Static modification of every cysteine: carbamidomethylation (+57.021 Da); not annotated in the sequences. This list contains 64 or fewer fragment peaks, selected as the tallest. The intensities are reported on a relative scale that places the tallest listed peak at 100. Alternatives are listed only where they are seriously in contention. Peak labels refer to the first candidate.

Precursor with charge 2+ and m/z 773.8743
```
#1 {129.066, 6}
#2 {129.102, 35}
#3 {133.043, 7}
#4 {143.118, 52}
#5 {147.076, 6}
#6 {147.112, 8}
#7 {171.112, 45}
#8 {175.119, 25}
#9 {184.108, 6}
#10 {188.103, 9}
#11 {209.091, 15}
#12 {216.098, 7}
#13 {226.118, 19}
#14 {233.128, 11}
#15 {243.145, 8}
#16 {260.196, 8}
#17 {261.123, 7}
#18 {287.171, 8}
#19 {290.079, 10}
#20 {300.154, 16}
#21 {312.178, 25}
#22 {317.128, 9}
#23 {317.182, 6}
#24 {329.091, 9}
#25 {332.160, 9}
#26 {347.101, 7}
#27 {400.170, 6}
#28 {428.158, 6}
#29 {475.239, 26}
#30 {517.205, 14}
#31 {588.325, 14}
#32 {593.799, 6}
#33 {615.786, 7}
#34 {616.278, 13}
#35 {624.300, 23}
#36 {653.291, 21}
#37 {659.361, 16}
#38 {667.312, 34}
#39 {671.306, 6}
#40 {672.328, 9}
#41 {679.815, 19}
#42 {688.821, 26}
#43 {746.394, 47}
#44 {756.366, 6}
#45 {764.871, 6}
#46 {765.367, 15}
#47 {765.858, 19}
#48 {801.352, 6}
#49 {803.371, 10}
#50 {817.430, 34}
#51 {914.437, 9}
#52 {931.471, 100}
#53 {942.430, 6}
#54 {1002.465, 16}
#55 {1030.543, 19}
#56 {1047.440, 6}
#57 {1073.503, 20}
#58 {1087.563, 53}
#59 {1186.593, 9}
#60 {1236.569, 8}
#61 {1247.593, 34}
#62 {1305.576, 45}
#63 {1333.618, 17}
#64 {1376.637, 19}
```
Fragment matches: y1 (175.119); y2 (312.178); y3 (475.239); y4 (588.325); y5 (659.361); y6 (746.394); y7 (817.430); y8 (931.471); y9 (1030.543); y10 (1087.563); y11 (1247.593); y11^2+ (624.300); y12 (1376.637); y12^2+ (688.821); b2 (171.112); b3 (300.154); b5 (517.205); b6 (616.278); b8 (801.352); y11-NH3^2+ (615.786); y12-H2O^2+ (679.815); a2 (143.118); precursor-H2O^2+ (764.871); precursor-NH3^2+ (765.367); int(EC) (290.079); int(CGV) (317.128); int(ECG-H2O) (329.091); int(ECG) (347.101); immonium C(cam) (133.043)
Best hit: AVECGVNASALYHR
P(correct): 99%
Chemical formula: C65H103N21O21S | Monoisotopic mass: 1545.7358 Da | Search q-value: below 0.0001 | Precursor neutral mass: 1545.734 Da | Residues whose order the peaks leave open: A1-V2

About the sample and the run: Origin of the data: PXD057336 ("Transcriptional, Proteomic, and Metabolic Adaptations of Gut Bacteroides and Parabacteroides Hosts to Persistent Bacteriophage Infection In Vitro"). The proteins were cleaved with trypsin. Mass spectrometer: Orbitrap Exploris 480. Fragmentation method: HCD.